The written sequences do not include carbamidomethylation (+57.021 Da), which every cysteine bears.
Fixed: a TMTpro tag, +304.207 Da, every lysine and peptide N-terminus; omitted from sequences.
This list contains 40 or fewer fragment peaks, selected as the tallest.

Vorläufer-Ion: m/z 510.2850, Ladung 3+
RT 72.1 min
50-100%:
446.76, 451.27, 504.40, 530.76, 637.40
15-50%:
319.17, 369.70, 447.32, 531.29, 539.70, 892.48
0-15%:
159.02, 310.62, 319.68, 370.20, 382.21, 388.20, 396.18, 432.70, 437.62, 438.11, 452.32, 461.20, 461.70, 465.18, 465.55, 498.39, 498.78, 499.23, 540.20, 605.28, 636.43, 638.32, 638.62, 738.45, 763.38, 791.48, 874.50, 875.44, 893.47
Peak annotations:
y(1) +K: 451.27
y(2) +W: 637.40
y(2)^2+: 319.17
y(3) +T: 738.45
y(3)^2+: 369.70
b(3) +EGN: 605.28
b(4) +W: 791.48
b(4)^2+: 396.18
b(5) +T: 892.48
b(5)^2+: 446.76
b(5)-H2O: 874.50
b(6)-H2O^2+: 530.76
b(6)^2+ or y(6)-H2O^2+: 539.70
prec-H2O^3+: 504.40
imm. W: 159.02
y(1) 13C: 452.32
y(2) 13C: 638.32
b(5) 13C: 893.47
Peptide call: EGNWTWK (0.98)
Theoretical neutral mass: 1527.8331 Da | Intensity explained: 75% | Bonds covered: 4 of 6 | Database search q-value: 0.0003 | Protein's organism: Streptomyces formicae | Measured neutral mass: 1527.833 Da | Order not shown by the fragments: E1-N3

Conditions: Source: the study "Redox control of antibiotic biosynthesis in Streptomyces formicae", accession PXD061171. Organism: Streptomyces formicae. The sample: material: whole-cell biomass; medium: SFM agar; time: 5 days growth. Proteins were cut into peptides with trypsin. Mass spectrometer Orbitrap Eclipse, fragmentation CID. Fragment masses are of low resolution, good to about 0.5 m/z.